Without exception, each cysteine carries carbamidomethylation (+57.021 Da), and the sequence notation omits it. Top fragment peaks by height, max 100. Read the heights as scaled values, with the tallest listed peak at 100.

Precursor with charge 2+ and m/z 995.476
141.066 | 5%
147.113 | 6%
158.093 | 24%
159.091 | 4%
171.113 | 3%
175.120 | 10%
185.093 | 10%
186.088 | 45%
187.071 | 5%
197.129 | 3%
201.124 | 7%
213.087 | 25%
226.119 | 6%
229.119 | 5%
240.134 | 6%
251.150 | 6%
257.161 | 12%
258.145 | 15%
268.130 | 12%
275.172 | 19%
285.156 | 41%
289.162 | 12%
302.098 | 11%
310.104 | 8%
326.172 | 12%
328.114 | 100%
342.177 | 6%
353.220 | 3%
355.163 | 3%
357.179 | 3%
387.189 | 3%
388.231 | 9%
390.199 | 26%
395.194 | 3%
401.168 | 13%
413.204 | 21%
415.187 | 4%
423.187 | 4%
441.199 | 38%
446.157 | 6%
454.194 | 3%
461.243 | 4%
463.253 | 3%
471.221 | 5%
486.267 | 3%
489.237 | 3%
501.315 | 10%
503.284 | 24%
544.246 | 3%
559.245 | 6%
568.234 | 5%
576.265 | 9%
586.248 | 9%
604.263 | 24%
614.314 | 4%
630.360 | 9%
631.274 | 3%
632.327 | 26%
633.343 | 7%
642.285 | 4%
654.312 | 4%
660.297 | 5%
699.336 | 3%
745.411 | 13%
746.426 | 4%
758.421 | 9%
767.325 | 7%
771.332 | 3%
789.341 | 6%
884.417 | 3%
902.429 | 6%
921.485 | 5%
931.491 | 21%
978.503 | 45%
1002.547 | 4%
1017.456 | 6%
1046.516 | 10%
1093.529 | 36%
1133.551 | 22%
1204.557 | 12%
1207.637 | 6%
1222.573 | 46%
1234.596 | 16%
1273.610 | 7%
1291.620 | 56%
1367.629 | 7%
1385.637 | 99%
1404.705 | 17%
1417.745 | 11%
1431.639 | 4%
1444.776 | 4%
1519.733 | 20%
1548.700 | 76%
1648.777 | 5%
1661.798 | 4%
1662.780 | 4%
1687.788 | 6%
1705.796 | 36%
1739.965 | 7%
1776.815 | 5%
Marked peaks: 147.113 y1; 158.093 a2; 159.091 W immonium; 186.088 b2; 257.161 a3; 258.145 y2-NH3; 268.130 b3-NH3; 275.172 y2; 285.156 b3; 302.098 int GED; 342.177 b4; 357.179 int IDQ; 387.189 int DLGT; 390.199 y3; 401.168 int VGED; 415.187 int GEDL; 454.194 b5-NH3; 471.221 b5; 503.284 y4; 544.246 int DWLE; 568.234 b6-H2O; 586.248 b6; 614.314 y5-H2O; 632.327 y5; 699.336 b7; 745.411 y6; 931.491 y7; 1046.516 y8; 1133.551 y9; 1234.596 y10; 1273.610 y11-H2O; 1291.620 y11; 1404.705 y12; 1519.733 y13; 1648.777 y14; 1687.788 y15-H2O; 1705.796 y15
Suggested sequence: NAVGEDLGTSDWLEIDQK
Conf.: 0.99
Runners-up: none
PTMs: none
Elemental formula: C85H132N22O33
Monoisotopic mass: 1988.9327 Da
Bond coverage: 16 of 17
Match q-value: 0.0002
Protein: Enoyl-CoA hydratase 1 (SRIMR7_32880, A0ABY3Z9X7)
Location: 15-32
Taxon: Streptomyces rimosus
Observed mass: 1988.937 Da
Order taken from the database: N1-A2

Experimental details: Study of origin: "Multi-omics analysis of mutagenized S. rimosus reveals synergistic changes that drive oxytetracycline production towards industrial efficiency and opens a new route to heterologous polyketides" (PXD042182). Material from Streptomyces rimosus subsp. rimosus was analysed. Sample conditions: material: cells. Protein digestion was performed with trypsin. Instrument: Q Exactive HF. Fragment peaks have been charge-reduced to 1+ wherever their charge could be determined.